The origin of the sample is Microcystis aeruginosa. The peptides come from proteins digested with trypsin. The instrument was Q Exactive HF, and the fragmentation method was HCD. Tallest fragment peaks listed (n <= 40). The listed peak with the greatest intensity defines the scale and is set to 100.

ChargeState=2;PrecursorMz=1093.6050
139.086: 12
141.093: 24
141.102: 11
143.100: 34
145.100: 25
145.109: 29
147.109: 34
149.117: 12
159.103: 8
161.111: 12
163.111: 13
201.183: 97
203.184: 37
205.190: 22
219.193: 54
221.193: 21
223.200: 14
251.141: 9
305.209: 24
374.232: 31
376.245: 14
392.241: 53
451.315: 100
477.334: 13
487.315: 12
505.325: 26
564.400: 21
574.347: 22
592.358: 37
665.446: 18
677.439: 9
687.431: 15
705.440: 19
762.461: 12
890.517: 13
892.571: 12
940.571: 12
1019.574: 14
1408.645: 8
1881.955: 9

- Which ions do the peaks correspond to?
  451.315 (y1+); 564.400 (y2+); 665.446 (y3+); 892.571 (y5+); 392.241 (b1+); 505.325 (b2+); 592.358 (b3+); 705.440 (b4+); 762.461 (b5+); 890.517 (b6+); 1408.645 (b10+); 487.315 (b2-H2O+); 574.347 (b3-H2O+); 687.431 (b4-H2O+); 477.334 (a2+); 305.209 (whole tag)

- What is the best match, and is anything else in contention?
  [+304.2054]-SLSLGQEC[+57.0215]DNLTIK[+304.2054]
Chance of being right: 90%